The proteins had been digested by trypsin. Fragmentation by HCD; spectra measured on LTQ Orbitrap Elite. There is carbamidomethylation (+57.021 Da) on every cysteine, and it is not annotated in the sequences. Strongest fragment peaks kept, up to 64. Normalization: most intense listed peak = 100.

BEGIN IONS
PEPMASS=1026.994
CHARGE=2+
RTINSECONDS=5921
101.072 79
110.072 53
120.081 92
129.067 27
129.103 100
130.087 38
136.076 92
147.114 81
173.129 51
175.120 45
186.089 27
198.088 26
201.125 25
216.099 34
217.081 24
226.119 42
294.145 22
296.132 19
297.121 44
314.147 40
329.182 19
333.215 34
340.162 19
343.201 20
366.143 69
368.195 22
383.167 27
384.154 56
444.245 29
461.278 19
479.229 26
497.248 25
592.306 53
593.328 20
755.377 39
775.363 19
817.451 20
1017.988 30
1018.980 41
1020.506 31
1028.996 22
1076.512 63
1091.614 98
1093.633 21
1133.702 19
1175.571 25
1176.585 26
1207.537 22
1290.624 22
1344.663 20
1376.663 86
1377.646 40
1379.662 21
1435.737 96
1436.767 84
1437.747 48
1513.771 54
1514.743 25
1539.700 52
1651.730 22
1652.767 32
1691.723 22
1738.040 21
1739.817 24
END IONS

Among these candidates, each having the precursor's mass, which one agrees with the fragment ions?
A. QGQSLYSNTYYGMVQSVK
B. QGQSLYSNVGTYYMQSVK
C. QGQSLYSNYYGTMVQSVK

Candidate B: QGQSLYSNVGTYYMQSVK.

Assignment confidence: near certain
Explained peaks:
mz,ion
129.103,y1-H2O+
136.076,Y immonium
1376.663,y12+
147.114,y1+
101.072,a1+
1076.512,y9+
384.154,b4-NH3+
592.306,y5+
1539.700,y13+
297.121,b3-NH3+
314.147,b3+
755.377,y6+
130.087,y1-NH3+
333.215,y3+
1652.767,y14+
1017.988,precursor-H2O++
444.245,y4-NH3+
186.089,b2+
383.167,b4-H2O+
1175.571,y10+
1739.817,y15+
329.182,QSL internal
461.278,y4+
296.132,b3-H2O+